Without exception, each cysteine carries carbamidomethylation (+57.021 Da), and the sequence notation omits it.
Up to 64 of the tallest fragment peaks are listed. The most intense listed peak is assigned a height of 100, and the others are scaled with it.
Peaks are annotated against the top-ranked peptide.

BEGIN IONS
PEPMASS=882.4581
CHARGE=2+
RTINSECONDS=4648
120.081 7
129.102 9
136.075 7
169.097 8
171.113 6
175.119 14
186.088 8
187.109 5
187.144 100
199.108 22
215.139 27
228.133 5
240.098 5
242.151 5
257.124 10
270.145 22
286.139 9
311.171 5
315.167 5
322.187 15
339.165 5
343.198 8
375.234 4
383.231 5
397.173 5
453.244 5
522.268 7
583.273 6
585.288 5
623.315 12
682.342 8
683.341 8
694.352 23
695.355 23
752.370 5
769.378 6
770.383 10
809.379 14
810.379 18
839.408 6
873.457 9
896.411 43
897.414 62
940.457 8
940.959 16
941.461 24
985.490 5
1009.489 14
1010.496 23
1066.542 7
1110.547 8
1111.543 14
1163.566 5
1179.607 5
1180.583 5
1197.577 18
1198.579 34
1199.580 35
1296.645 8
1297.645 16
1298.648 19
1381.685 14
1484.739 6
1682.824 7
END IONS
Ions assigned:
- 199.108: b2+
- 270.145: b3+
- 1381.685: y12+
- 129.102: y1-H2O+
- 873.457: parent-H2O++
- 682.342: y12-H2O++
- 136.075: Imm-Y
- 1066.542: y9+
- 839.408: y7+
- 171.113: a2+
- 242.151: a3+
- 585.288: b6+
- 383.231: b4+
Likeliest peptide: TPAISDLNLYEQ[+0.9840]TGLK (prob. 60%) / TPAISDLN[+0.9840]LYEQTGLK (prob. 5%)
Too few site-determining ions to place the modification firmly.
Precursor neutral mass: 1762.902 Da

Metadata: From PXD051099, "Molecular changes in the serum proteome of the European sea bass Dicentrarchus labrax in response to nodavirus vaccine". Derived from Dicentrarchus labrax. The sample: material: blood serum. The digest was prepared with trypsin. MS used: Orbitrap Exploris 480.